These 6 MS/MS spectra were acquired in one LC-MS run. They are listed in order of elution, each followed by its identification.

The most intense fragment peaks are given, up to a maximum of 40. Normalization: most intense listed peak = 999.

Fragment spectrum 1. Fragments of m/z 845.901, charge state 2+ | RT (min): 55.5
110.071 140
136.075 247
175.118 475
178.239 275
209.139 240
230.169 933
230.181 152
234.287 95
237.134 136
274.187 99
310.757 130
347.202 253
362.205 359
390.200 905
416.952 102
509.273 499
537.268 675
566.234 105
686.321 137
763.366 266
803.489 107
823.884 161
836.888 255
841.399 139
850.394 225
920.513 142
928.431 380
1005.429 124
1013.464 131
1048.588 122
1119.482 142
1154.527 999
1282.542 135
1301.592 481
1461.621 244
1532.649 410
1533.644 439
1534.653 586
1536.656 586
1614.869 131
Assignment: [+229.1629]-C[+57.0215]FPESYTTEATR
How sure: 0.99
Theoretical neutral mass: 1689.7871 Da
Bond coverage: 7 of 11
Protein's organism: Felis catus
Order not fixed by the main ion series: P3-E4, T7-E9, A10-T11
Peak labels:
136.075	Imm-Y
175.118	y_1
230.169	cleaved tag
347.202	y_3
362.205	a_1
390.200	b_1
509.273	a_2
537.268	b_2
763.366	b_4
836.888	parent-H2O 2+
841.399	y_7
850.394	b_5
928.431	y_8
1013.464	b_6
1154.527	y_10
1301.592	y_11

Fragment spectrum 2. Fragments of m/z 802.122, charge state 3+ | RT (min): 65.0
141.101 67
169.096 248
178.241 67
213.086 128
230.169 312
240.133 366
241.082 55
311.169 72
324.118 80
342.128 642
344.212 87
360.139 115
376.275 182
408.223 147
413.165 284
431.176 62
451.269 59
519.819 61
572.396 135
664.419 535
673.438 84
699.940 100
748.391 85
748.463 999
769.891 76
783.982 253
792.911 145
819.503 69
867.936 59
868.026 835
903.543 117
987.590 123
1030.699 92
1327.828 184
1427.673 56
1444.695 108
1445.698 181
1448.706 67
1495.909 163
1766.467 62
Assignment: [+42.0106]-SETAPAAPAAPAPAEK[+229.1629]TPVK[+229.1629]
How sure: 0.99
Theoretical neutral mass: 2403.3415 Da
Bond coverage: 13 of 19
Protein's organism: Felis catus
Order not fixed by the main ion series: S1-T3, P5-A6, P13-E15, P18-V19
Peak labels:
141.101	internal AP-CO
169.096	internal AP
230.169	cleaved tag
240.133	internal APA
241.082	b_2-H2O
311.169	internal APAA
342.128	b_3-H2O
360.139	b_3
376.275	y_1
408.223	internal PAAPA
413.165	b_4-H2O
431.176	b_4
572.396	y_3
664.419	y_8 2+
673.438	y_4
699.940	y_9 2+
748.463	y_10 2+
783.982	y_11 2+
819.503	y_12 2+
868.026	y_13 2+
903.543	y_14 2+
987.590	y_16 2+
1030.699	y_5
1327.828	y_8
1495.909	y_10

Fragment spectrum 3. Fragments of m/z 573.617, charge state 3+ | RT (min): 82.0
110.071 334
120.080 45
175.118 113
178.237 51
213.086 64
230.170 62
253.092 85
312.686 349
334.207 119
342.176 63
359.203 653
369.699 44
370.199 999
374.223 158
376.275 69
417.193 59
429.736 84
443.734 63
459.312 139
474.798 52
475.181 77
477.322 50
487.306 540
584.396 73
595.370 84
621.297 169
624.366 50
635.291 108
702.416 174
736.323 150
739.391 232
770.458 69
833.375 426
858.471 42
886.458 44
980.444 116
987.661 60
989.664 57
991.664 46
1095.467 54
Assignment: [+229.1629]-GSIHDFPDFDPSR
How sure: 0.99
Theoretical neutral mass: 1717.8263 Da
Bond coverage: 9 of 12
Protein's organism: Felis catus
Order not fixed by the main ion series: G1-S2, F9-D10, P11-S12
Peak labels:
110.071	Imm-H
120.080	Imm-F
175.118	y_1
213.086	internal PD
230.170	cleaved tag
253.092	internal HD
312.686	b_4 2+
342.176	y_3-NH3
359.203	y_3
370.199	b_5 2+
374.223	b_2
417.193	y_7 2+
443.734	b_6 2+
459.312	a_3
475.181	internal DFPD
487.306	b_3
621.297	y_5
624.366	b_4
736.323	y_6
739.391	b_5
833.375	y_7
858.471	a_6
886.458	b_6
980.444	y_8
1095.467	y_9

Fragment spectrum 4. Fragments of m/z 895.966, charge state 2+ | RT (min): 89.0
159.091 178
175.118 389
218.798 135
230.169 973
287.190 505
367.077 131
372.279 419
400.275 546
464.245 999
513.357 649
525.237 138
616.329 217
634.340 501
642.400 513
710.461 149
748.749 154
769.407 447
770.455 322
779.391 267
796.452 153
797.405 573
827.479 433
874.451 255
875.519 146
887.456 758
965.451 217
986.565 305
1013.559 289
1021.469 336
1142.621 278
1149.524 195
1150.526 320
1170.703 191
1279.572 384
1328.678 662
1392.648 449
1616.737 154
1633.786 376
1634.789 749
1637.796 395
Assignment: [+229.1629]-GILEQGWQADSTTR
How sure: 0.99
Theoretical neutral mass: 1789.9162 Da
Bond coverage: 9 of 13
Order not fixed by the main ion series: Q8-D10, S11-T13
Peak labels:
159.091	Imm-W
175.118	y_1
230.169	cleaved tag
287.190	b_1
372.279	a_2
400.275	b_2
464.245	y_4
513.357	b_3
642.400	b_4
770.455	b_5
827.479	b_6
887.456	parent-NH3 2+
1013.559	b_7
1021.469	y_9
1149.524	y_10

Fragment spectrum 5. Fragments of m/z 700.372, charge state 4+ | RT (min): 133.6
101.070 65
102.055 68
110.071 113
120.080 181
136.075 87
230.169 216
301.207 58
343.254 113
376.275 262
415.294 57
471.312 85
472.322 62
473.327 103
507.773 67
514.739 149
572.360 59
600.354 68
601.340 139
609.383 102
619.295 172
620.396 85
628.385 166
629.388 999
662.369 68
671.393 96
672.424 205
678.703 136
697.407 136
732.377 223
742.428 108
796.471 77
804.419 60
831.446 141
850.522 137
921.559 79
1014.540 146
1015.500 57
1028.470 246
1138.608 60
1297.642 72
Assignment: [+229.1629]-IQEAASQGLQFVGVIPQYHC[+57.0215]PAR
How sure: 0.90
Theoretical neutral mass: 2797.4537 Da
Bond coverage: 8 of 22
Protein's organism: Felis catus
Order not fixed by the main ion series: S6-G8, L9-V12, G13-I15, P16-R23
Peak labels:
101.070	Imm-Q
102.055	Imm-E
110.071	Imm-H
120.080	Imm-F
136.075	Imm-Y
230.169	cleaved tag
343.254	b_1
471.312	b_2
514.739	y_8 2+
572.360	a_3
600.354	b_3
671.393	b_4
742.428	b_5
1014.540	b_8
1028.470	y_8
1297.642	y_11
Looks chimeric with: [+229.1629]-MEEIVEGC[+57.0215]AGALHILAR (3+), giving y_4 472.322, y_5 609.383, b_3 619.295, b_4 732.377, b_5 831.446, y_8 850.522, y_9 921.559, y_11 1138.608

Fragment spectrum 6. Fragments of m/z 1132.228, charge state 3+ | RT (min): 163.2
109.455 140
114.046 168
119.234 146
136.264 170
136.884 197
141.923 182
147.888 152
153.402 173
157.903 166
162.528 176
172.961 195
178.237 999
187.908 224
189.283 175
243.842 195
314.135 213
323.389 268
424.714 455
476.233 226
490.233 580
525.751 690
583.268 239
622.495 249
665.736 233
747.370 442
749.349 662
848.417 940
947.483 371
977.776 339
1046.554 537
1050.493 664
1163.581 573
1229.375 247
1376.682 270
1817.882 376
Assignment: [+229.1629]-MGMEAVMALLEATPDTQAC[+57.0215]VVSLSGNQSVR
How sure: 0.90
Theoretical neutral mass: 3393.6604 Da
Bond coverage: 9 of 29
Protein's organism: Felis catus
Order not fixed by the main ion series: M1-A5, M7-A8, L10-T13, P14-Q17, A18-V20, S22-L23, S24-R30
Peak labels:
314.135	internal TPD
747.370	y_7
749.349	b_5
848.417	b_6
947.483	y_9
1046.554	y_10
1050.493	b_8
1163.581	b_9
1376.682	y_13
1817.882	y_17

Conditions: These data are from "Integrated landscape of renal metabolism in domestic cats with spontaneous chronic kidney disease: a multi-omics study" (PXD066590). Derived from Felis catus. Sample conditions: material: kidney cortex. Proteolytic enzyme: trypsin. Analysis was carried out on Orbitrap Fusion Lumos.